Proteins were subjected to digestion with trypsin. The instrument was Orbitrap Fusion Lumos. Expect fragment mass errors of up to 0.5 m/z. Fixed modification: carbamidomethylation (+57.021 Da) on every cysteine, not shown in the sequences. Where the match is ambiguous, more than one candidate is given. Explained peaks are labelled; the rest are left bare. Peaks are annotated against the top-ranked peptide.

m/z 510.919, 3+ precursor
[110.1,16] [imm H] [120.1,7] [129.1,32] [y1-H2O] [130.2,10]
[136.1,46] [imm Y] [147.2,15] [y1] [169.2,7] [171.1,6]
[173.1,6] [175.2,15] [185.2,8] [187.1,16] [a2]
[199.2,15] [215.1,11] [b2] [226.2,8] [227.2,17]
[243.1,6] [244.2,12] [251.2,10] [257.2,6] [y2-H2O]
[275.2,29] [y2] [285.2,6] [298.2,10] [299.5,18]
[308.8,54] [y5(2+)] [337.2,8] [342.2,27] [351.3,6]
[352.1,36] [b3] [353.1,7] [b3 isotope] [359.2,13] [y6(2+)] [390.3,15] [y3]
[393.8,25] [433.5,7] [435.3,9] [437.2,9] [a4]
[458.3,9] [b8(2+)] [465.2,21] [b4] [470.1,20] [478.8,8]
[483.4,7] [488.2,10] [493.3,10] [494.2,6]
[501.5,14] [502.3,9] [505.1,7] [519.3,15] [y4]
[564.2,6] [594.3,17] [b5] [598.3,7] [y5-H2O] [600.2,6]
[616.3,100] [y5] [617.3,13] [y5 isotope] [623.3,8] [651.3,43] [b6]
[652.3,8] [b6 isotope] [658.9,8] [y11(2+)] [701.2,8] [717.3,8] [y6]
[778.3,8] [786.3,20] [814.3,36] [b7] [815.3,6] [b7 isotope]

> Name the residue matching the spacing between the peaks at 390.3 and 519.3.
Observed 129.0, residue mass 129.0, matched to glutamate (E).

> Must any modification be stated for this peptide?
No modifications to list.

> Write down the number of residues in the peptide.
It contains 13 residues.

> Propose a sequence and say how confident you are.
- DVHIEGYTPEDKK | 99%